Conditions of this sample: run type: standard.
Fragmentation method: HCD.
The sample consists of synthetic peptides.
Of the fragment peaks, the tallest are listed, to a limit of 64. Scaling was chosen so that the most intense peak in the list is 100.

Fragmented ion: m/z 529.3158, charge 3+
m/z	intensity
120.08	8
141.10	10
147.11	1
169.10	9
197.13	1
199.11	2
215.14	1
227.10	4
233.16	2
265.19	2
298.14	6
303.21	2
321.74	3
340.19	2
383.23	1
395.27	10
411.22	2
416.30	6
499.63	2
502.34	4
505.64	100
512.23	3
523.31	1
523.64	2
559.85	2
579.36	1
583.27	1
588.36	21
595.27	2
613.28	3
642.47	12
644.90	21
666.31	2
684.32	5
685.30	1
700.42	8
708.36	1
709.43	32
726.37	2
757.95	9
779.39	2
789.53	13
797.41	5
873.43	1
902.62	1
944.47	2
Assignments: 120.08 imm F; 141.10 a2; 147.11 y1; 169.10 b2; 197.13 internal TI-H2O; 199.11 internal PE-CO; 215.14 internal TI; 227.10 internal PE; 265.19 y4 2+; 298.14 b3; 303.21 y2; 321.74 y5 2+; 340.19 internal PEL; 383.23 a4; 395.27 y6 2+; 411.22 b4; 416.30 y3; 502.34 y8 2+; 505.64 y13 3+; 512.23 internal PELGD; 523.31 parent-H2O 3+; 523.64 parent-NH3 3+; 559.85 y9 2+; 579.36 y10-H2O 2+; 583.27 b6; 588.36 y10 2+; 613.28 internal PELGDT; 642.47 y5; 644.90 y11 2+; 666.31 b7-H2O; 684.32 b7; 700.42 y12-H2O 2+; 709.43 y12 2+; 757.95 y13 2+; 779.39 b8-H2O; 789.53 y6; 797.41 b8; 902.62 y7; 944.47 b9
Suggested sequence: APELGDTIFIILRK (confident, 99%)
Mods: none
Elemental formula: C74H124N18O20
Monoisotopic mass: 1584.9239 Da
Observed mass: 1584.926 Da
Residues the ladder does not order: none